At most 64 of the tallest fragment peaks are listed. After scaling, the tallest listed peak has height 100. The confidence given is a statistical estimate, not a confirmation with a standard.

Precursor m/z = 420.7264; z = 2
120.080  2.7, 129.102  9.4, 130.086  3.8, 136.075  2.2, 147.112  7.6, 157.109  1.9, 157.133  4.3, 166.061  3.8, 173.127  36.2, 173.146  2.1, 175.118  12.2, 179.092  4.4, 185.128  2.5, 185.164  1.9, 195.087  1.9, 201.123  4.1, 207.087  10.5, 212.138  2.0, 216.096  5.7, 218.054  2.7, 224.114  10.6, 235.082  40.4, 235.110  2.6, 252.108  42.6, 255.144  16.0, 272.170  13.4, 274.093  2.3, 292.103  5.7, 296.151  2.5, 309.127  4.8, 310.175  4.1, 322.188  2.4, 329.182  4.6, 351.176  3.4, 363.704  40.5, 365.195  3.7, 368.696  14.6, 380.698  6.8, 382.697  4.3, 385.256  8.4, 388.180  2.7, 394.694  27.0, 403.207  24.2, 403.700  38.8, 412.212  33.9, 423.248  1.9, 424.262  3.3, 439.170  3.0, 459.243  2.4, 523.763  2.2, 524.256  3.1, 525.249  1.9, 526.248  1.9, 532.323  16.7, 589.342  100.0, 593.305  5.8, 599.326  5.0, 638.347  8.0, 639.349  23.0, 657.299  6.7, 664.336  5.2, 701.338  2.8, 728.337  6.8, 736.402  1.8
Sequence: NHGFIPR, probability 99%
Mods: none
Molecular formula: C38H57N13O9
Error: -2.3 ppm
Intensity explained: 52%
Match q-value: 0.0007
Protein: Transcription termination factor 2 (CELE_F54E12.2, G5EEW5)
Protein's organism: Caenorhabditis elegans
Residues the ladder does not order: none
Fragment ions:
120.08,Imm-F
157.11,y1-H2O
175.12,y1
195.09,int. HG
224.11,a2
235.08,b2-NH3
252.11,b2
255.14,y2-NH3
272.17,y2
292.10,b3-NH3
309.13,b3
363.70,y6(2+)
385.26,y3
412.21,precursor-NH3(2+)
439.17,b4-NH3
532.32,y4
589.34,y5

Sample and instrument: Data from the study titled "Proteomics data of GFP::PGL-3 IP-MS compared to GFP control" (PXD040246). This sample is of Caenorhabditis elegans origin. The sample: material: embryos; treatment: heat stress (26 °C); extract: GFP-Trap immunoprecipitation. Digestion protease: trypsin. Measured on Orbitrap Exploris 480 (HCD).